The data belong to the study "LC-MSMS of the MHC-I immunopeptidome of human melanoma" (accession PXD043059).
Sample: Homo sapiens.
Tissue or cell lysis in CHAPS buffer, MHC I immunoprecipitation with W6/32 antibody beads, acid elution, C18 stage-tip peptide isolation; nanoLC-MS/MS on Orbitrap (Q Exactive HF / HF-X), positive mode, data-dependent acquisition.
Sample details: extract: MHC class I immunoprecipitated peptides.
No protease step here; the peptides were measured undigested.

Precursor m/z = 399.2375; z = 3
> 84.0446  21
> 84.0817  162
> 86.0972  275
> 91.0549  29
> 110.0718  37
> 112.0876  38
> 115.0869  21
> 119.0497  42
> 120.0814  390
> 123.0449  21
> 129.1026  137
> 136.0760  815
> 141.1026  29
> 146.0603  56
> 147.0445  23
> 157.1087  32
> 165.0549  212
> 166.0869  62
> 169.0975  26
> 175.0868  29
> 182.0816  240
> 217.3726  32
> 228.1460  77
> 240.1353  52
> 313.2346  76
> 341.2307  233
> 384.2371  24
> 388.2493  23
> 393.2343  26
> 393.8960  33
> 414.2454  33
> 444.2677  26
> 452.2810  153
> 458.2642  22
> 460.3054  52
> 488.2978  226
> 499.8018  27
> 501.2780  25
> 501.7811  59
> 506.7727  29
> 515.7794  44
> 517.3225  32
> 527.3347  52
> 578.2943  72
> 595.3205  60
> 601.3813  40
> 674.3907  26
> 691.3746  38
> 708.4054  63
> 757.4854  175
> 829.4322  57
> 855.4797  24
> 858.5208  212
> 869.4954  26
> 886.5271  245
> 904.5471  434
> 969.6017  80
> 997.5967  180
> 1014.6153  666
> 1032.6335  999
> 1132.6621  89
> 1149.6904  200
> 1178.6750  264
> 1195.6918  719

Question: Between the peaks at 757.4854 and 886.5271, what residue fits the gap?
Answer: Observed 129.0417, residue mass 129.0426, matched to glutamate (E).

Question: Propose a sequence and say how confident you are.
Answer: RALFIREKY
Match confidence: high, 99%

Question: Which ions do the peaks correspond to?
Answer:
- 84.0446: E-H2O immonium
- 84.0817: K-NH3 immonium
- 86.0972: L/I immonium
- 112.0876: R-NH3 immonium
- 120.0814: F immonium
- 136.0760: Y immonium
- 182.0816: y1
- 228.1460: b2
- 313.2346: a3
- 341.2307: b3
- 393.2343: parent-H2O(3+)
- 414.2454: int(REK)
- 460.3054: a4
- 488.2978: b4
- 527.3347: int(IREK)
- 578.2943: y4-NH3
- 595.3205: y4
- 601.3813: b5
- 691.3746: y5-NH3
- 708.4054: y5
- 757.4854: b6
- 855.4797: y6
- 869.4954: b7-NH3
- 886.5271: b7
- 997.5967: b8-NH3
- 1014.6153: b8
- 1195.6918: parent

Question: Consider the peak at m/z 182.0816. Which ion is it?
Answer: The signal at m/z 182.0816 is annotated y1: the last residue (Y), charge 1+.

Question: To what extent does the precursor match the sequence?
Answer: The deviation from the calculated m/z of 399.2364 is +2.8 ppm.

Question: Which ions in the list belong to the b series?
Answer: b2, b3, b4, b5, b6, b7 and b8.

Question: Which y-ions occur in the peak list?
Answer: y1, y4, y5 and y6.